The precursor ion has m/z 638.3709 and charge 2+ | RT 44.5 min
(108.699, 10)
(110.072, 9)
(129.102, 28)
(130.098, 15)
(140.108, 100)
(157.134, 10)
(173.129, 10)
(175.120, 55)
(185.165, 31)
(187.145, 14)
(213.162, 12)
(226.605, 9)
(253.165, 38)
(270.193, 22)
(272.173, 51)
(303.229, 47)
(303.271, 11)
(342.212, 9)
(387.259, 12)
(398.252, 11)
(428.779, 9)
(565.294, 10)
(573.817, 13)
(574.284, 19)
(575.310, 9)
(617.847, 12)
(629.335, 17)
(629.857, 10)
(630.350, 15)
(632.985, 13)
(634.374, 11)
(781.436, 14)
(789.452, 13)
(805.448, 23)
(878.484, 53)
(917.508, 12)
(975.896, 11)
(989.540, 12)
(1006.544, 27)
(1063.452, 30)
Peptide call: LRQPFFQK[Propionyl]R (90%)
Mods: propionylation on K8 | Chemical formula: C60H94N18O13 | Monoisotopic mass: 1274.7248 Da | Precursor mass error: +1.9 ppm | Bonds covered: 7 of 8 | Precursor neutral mass: 1274.727 Da | Order not shown by the fragments: L1-R2
Marked peaks: 175.12 (y1), 878.48 (y6), 253.17 (b2-17), 1006.54 (y7), 270.19 (b2), 781.44 (y5), 789.45 (b6), 989.54 (y7-17), 917.51 (b7), 634.37 (y4), 398.25 (b3), 629.86 (parent-17^2), 342.21 (y2-17)

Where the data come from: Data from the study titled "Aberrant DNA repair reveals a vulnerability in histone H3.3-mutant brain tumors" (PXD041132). Taxonomy: Homo sapiens. Experimental condition: run type: blank. Proteins were proteolysed with trypsin. The instrument was Q Exactive HF, and the fragmentation method was HCD.